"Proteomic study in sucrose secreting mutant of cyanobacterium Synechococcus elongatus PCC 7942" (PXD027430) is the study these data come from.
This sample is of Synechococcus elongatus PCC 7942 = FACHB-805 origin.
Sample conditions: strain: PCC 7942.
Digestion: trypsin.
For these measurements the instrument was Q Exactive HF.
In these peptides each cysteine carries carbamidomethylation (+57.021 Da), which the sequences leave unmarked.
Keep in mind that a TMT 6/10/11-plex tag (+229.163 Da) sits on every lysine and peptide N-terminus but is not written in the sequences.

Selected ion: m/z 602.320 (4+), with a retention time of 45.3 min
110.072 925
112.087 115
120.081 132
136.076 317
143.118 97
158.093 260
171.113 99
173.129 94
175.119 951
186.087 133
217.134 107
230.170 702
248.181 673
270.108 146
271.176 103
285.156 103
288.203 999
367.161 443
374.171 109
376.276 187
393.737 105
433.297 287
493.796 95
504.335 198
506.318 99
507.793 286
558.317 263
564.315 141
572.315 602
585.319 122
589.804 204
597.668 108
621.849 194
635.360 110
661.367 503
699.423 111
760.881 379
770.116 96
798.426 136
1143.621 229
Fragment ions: imm. H = 110.07, imm. R-NH3 = 112.09, imm. F = 120.08, internal LG-CO = 143.12, y1-NH3 = 158.09, internal LG = 171.11, y1 = 175.12, cleaved tag = 230.17, internal PGD = 270.11, y2-NH3 = 271.18, y2 = 288.20, internal PPGD = 367.16, internal PFE = 374.17, b5++ = 393.74, b7++ = 507.79, y4 = 564.32, b8++ = 572.32, b9++ = 621.85, y5 = 661.37, y6 = 798.43, b8 = 1143.62
Suggested sequence: TRLGEVEEVPPGDHPFEIR
Chance of being right: 0.99
Chemical formula: C104[13C]4H169N28[15N]O33; Theoretical neutral mass: 2405.2542 Da; Matched intensity: 66%; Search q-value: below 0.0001; Source protein: Biotin carboxylase (Synpcc7942_1451, Q31N88); Protein positions: 97-115; Organism: Synechococcus elongatus; Precursor neutral mass: 2405.251 Da